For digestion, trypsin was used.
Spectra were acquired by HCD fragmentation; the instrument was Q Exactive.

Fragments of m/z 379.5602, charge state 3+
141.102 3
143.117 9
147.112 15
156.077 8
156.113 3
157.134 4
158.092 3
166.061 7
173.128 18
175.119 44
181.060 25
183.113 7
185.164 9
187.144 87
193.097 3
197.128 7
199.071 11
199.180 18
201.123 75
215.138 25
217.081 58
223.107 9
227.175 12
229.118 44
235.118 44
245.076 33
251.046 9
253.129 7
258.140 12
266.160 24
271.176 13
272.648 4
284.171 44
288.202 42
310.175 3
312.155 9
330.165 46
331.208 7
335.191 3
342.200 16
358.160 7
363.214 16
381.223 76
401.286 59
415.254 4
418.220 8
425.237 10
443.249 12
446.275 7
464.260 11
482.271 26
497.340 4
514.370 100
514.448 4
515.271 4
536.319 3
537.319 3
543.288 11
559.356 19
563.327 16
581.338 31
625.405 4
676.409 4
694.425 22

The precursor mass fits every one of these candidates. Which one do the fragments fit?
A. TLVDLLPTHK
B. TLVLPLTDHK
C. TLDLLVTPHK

Best fit: C
The number of matched b and y ions is 4 for A, 3 for B and 9 for C.

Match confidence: 99%
Assignments:
187.144  a2
381.223  y3
330.165  b3
284.171  y2
581.338  y5
482.271  y4
215.138  b2
266.160  y2-H2O
694.425  y6
342.200  int(LDL)
363.214  y3-H2O
563.327  y5-H2O
147.112  y1
443.249  b4
464.260  y4-H2O
425.237  b4-H2O
312.155  b3-H2O
197.128  b2-H2O
415.254  a4
676.409  y6-H2O